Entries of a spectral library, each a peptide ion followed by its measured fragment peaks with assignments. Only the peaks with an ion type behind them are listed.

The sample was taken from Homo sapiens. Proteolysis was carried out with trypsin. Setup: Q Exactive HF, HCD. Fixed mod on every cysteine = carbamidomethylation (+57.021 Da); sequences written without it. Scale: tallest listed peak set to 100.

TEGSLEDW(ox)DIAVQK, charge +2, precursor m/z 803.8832
129.102	31.86% <y1-H2O>
130.086	16.06% <y1-NH3>
147.113	45.35% <y1>
173.129	12.12% <internal SL-CO>
201.124	11.23% <internal SL>
203.102	100.00% <a2>
213.088	11.34% <b2-H2O>
225.123	26.34% <internal LE-H2O>
228.134	12.24% <internal VQ>
231.097	65.26% <b2>
243.134	30.60% <internal LE>
257.161	21.74% <y2-H2O>
258.145	38.69% <y2-NH3>
274.104	11.94% <internal EGS>
275.171	29.59% <y2>
288.118	22.91% <b3>
357.140	25.24% <b4-H2O>
374.239	26.96% <y3>
375.152	13.89% <b4>
445.275	47.55% <y4>
558.361	17.66% <y5>
673.391	13.19% <y6>
875.460	18.69% <y7>
990.489	50.40% <y8>
1101.527	12.57% <y9-H2O>
1119.532	43.67% <y9>
1232.619	14.95% <y10>
1376.666	20.48% <y12>
1377.673	21.25% <y12 isotope>
Conf.: 90%

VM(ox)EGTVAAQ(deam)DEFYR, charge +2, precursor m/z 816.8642
120.081	5.52% <F immonium>
136.075	21.00% <Y immonium>
175.119	48.11% <y1>
183.112	13.77% <b2-CH4SO>
247.111	49.51% <b2>
249.090	5.49% <internal M(ox)E-CO>
277.085	18.43% <internal M(ox)E>
312.156	8.23% <b3-CH4SO>
334.106	11.65% <internal M(ox)EG>
369.175	10.31% <b4-CH4SO>
376.154	11.97% <b3>
433.175	6.08% <b4>
435.153	5.46% <internal M(ox)EGT>
485.251	11.09% <y3>
516.211	20.94% <b5-H2O>
614.292	27.51% <y4>
729.318	16.32% <y5>
784.866	13.27% <prec-CH4SO 2+>
858.360	18.36% <y6>
929.399	53.72% <y7>
1000.437	100.00% <y8>
1099.505	36.37% <y9>
1200.549	18.79% <y10>
1239.564	6.20% <y11-H2O>
1257.576	39.86% <y11>
1368.609	15.47% <y12-H2O>
1386.619	64.12% <y12>
Conf.: 99%